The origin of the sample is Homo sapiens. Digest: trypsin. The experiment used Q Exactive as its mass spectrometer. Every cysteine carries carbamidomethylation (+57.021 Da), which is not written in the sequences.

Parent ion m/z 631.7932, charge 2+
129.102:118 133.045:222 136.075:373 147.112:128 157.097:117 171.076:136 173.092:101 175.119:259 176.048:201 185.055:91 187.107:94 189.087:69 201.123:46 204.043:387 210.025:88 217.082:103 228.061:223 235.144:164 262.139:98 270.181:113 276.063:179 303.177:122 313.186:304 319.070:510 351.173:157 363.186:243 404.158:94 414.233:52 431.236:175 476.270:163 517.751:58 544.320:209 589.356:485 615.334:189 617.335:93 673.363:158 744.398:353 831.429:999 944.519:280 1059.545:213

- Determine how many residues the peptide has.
  It has 10 residues.

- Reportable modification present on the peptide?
  Yes, this peptide carries carbamylation on the N-terminus.

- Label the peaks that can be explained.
  175.119 is y1, 176.048 is a1, 201.123 is internal-IS, 204.043 is b1, 303.177 is y2, 319.070 is b2, 404.158 is a3, 431.236 is y3, 544.320 is y4, 673.363 is y5, 744.398 is y6, 831.429 is y7, 944.519 is y8, 1059.545 is y9

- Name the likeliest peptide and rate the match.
  [+43.0058]-CDISAEIQQR (90%)

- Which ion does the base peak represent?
  The peak at m/z 831.429 is the ion y7, which here means the last 7 residues (SAEIQQR), charge 1+.

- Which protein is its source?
  Protein PML (PML, P29590), residues 227 to 236.

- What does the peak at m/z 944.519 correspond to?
  The peak at m/z 944.519 comes from y8, that is, the last 8 residues (ISAEIQQR), charge 1+.